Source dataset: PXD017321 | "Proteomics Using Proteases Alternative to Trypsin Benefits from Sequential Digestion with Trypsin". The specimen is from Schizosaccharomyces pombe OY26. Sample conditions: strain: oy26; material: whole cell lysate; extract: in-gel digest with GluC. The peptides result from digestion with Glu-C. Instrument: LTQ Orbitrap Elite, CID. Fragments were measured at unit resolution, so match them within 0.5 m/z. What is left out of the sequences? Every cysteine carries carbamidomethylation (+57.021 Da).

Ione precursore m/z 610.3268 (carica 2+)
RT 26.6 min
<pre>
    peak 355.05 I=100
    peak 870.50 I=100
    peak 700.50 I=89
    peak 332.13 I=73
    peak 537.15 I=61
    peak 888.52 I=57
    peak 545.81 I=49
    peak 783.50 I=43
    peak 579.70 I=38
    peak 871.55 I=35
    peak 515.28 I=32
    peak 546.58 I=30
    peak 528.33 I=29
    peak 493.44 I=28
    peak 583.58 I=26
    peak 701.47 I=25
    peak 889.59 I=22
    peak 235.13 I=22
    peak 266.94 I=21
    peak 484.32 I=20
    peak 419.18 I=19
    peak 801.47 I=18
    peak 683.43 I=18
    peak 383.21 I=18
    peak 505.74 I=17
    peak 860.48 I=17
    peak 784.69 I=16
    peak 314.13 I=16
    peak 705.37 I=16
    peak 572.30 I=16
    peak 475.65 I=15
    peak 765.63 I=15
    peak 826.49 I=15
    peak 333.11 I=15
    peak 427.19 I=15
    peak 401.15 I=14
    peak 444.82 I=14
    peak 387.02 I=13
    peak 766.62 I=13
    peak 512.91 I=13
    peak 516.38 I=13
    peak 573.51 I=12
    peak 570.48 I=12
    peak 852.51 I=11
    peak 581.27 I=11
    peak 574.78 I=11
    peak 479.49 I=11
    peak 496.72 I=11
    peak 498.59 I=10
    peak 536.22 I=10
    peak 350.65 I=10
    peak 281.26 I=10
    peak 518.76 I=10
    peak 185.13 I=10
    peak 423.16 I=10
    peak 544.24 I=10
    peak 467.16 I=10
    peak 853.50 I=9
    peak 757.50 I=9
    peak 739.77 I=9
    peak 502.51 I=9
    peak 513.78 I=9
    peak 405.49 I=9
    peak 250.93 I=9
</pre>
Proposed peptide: RVMKGKTSPSE - very strong, 99%
Modified residues: none; Molecular formula: C50H90N16O17S; Monoisotopic mass: 1218.6391 Da; Explained intensity: 43%; Bond coverage: 6 of 10; Protein match: Probable cysteine--tRNA ligase (SPAC29E6.06c, Q09860); Position in protein: 683-693; Organism: Schizosaccharomyces pombe; Order not shown by the fragments: R1-K4, S10-E11
Peak labels:
235.13  y2
314.13  y3-H2O
332.13  y3
419.18  y4
515.28  b4
516.38  b4 13C
572.30  b5
683.43  b6-NH3
700.50  b6
701.47  b6 13C
705.37  y7
783.50  b7-H2O
784.69  b7-H2O 13C
801.47  b7
870.50  b8-H2O
871.55  b8-H2O 13C
888.52  b8
889.59  b8 13C